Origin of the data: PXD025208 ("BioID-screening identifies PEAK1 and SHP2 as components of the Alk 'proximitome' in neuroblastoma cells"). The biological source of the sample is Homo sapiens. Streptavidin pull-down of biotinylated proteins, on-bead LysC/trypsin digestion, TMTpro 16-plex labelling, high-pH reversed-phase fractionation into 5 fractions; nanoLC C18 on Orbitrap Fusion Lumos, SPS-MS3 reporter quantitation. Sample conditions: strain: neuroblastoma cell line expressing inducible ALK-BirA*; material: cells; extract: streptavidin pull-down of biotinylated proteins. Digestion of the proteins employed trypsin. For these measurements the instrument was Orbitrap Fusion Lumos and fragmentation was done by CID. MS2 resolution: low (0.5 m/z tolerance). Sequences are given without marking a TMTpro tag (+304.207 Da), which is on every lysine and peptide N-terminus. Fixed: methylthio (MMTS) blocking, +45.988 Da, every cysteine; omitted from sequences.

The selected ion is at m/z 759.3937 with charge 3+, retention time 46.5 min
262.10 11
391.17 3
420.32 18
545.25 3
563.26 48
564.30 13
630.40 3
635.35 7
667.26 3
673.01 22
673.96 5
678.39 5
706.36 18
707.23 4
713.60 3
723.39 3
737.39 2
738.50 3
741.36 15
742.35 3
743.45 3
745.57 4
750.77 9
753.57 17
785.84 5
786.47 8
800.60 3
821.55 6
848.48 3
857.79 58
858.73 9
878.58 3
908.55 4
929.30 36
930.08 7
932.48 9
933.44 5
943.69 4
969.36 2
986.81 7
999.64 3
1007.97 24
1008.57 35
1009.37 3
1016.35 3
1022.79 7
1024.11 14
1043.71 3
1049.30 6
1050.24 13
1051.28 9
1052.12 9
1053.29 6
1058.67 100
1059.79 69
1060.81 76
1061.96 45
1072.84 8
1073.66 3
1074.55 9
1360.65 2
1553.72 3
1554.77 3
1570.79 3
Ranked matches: {"DTNAPESFKDTAESR": "99%"}
Formula: C84[13C]14H156N22[15N]4O35
Calculated monoisotopic mass: 2275.1577 Da
Precursor mass error: +0.7 ppm
Protein: Thyroid receptor-interacting protein 11 (TRIP11, Q15643)
Protein positions: 1898-1912
Species: Homo sapiens
Order not fixed by the main ion series: S7-D10, T11-A12, S14-R15
Interpreted peaks:
  262.10 y2
  391.17 y3
  420.32 b1
  545.25 y5-H2O
  563.26 y5
  564.30 y5 M+1
  635.35 b3
  673.01 y9^2+
  706.36 b4
  707.23 b4 M+1
  737.39 y10^2+
  753.57 parent-H2O^3+
  785.84 y11^2+
  821.55 y12^2+
  848.48 b10-H2O^2+
  857.79 b10^2+
  878.58 y13^2+
  929.30 y14^2+
  932.48 b6
  933.44 b6 M+1
  943.69 b12^2+
  1007.97 b13^2+
  1553.72 y11-NH3
  1554.77 y11-NH3 M+1
  1570.79 y11